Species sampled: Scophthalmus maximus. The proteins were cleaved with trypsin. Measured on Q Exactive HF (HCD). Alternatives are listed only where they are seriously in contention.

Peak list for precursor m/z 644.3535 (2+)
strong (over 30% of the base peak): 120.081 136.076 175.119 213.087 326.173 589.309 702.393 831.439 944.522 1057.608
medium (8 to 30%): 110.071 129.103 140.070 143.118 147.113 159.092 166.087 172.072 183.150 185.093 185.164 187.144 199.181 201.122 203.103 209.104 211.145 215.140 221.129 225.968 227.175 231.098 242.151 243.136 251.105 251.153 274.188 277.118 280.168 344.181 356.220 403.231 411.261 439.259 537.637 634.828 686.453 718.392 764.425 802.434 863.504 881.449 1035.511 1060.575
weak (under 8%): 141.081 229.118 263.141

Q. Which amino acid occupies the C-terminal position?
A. Arginine, written R.

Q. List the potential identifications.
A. ETLLELWEVR, probability 99%

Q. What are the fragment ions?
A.
- 175.119: y1 +R
- 274.188: y2 +V
- 403.231: y3 +E
- 589.309: y4 +W
- 702.393: y5 +L
- 831.439: y6 +E
- 944.522: y7 +L
- 1057.608: y8 +L
- 231.098: b2 +ET
- 344.181: b3 +L
- 213.087: b2-18
- 326.173: b3-18
- 439.259: b4-18
- 203.103: a2
- 187.144: int. TL-28
- 199.181: int. LL-28
- 201.122: int. EV-28
- 215.140: int. TL
- 227.175: int. LL
- 229.118: int. EV
- 243.136: int. LE
- 356.220: int. LLE
- 159.092: W immonium

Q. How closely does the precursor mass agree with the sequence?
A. The error is +4.2 ppm relative to the theoretical m/z of 644.3508.